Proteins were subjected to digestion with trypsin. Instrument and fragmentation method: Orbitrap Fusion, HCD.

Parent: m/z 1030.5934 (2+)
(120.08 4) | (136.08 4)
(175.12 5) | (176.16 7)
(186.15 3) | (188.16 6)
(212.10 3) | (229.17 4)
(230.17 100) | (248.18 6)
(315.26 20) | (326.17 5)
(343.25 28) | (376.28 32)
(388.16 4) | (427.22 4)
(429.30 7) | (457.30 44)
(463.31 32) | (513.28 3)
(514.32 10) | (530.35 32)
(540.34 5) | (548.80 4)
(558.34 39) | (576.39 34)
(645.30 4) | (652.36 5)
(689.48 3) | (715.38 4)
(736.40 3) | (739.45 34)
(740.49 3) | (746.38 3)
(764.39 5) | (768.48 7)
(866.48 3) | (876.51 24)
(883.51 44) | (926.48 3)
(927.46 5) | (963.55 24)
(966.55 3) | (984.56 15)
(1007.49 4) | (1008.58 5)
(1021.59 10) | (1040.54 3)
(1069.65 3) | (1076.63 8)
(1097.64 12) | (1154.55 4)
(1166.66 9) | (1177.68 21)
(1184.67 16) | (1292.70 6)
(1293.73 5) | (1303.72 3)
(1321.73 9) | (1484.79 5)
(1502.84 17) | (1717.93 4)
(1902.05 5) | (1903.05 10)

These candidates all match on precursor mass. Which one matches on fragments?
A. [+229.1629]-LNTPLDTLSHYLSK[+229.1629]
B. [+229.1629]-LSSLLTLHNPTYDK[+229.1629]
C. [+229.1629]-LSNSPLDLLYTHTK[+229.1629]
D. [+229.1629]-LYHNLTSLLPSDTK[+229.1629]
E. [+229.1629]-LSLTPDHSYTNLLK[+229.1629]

A: [+229.1629]-LNTPLDTLSHYLSK[+229.1629]. Matched b and y ions: 21 for A, 3 for B, 3 for C, 3 for D and 3 for E.

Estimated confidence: confident, 99%
Labelled peaks: 136.08 Imm-Y, 230.17 tag ion, 315.26 a1+, 326.17 int PLD, 343.25 b1+, 376.28 y1+, 388.16 int SHY, 427.22 int TPLD, 429.30 a2+, 457.30 b2+, 463.31 y2+, 530.35 a3+, 540.34 b3-H2O+, 558.34 b3+, 576.39 y3+, 652.36 b10-H2O++, 739.45 y4+, 768.48 b5+, 866.48 b6-NH3+, 876.51 y5+, 883.51 b6+, 963.55 y6+, 966.55 b7-H2O+, 984.56 b7+, 1021.59 p-H2O++, 1069.65 a8+, 1076.63 y7+, 1097.64 b8+, 1166.66 b9-H2O+, 1177.68 y8+, 1184.67 b9+, 1292.70 y9+, 1293.73 a10+, 1303.72 b10-H2O+, 1321.73 b10+, 1484.79 b11+, 1502.84 y11+, 1717.93 y13+